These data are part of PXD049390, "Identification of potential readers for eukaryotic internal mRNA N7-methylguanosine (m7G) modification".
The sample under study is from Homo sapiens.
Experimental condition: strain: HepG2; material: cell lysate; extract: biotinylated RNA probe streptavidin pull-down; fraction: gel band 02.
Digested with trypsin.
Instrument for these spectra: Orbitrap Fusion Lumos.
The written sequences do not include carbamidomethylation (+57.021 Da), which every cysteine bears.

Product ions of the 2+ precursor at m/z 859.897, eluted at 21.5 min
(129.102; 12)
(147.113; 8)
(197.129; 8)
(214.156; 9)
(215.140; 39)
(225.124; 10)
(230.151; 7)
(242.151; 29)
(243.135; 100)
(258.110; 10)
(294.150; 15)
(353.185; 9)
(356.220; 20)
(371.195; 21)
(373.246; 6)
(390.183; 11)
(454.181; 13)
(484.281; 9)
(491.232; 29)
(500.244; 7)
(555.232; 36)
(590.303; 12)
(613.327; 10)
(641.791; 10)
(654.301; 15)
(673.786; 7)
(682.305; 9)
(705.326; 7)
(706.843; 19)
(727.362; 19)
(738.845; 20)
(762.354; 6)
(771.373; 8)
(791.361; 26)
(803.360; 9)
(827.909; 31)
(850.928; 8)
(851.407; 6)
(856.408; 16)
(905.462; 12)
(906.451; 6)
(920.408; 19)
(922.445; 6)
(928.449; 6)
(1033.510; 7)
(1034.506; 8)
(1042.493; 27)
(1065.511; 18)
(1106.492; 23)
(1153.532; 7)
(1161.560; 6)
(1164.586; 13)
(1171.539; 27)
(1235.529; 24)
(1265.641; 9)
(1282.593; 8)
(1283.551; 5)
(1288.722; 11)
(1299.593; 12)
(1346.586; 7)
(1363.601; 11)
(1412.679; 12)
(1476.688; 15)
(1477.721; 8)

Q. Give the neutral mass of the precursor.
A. Multiplying (m/z − 1.00728) by 2 gives a neutral mass of 1717.779 Da.

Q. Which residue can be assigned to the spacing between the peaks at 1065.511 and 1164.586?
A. The gap amounts to 99.075; the matching residue is valine (V) at residue mass 99.068.

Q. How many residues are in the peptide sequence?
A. The peptide has 13 residues.

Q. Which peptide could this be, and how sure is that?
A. IELQEWEHVTCM[+15.9949]K (prob. 99%)

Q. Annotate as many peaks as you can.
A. 147.113 y1, 294.150 y2, 454.181 y3, 555.232 y4, 654.301 y5, 791.361 y6, 920.408 y7, 1106.492 y8, 1235.529 y9, 1363.601 y10, 682.305 y10(2+), 1476.688 y11, 738.845 y11(2+), 803.360 y12(2+), 243.135 b2, 356.220 b3, 484.281 b4, 613.327 b5, 928.449 b7, 1065.511 b8, 1164.586 b9, 1265.641 b10, 129.102 y1-18, 230.151 y2-64, 390.183 y3-64, 491.232 y4-64, 590.303 y5-64, 727.362 y6-64, 856.408 y7-64, 1042.493 y8-64, 1171.539 y9-64, 1299.593 y10-64, 1346.586 y10-17, 673.786 y10-17(2+), 1412.679 y11-64, 706.843 y11-64(2+), 225.124 b2-18, 215.140 a2, 827.909 p-64(2+), 851.407 p-17(2+), 214.156 internal LQ-28, 242.151 internal LQ, 258.110 internal QE, 353.185 internal ELQ-18, 371.195 internal ELQ, 500.244 internal ELQE

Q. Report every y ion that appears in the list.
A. y1, y2, y3, y4, y5, y6, y7, y8, y9, y10, y11 and y12.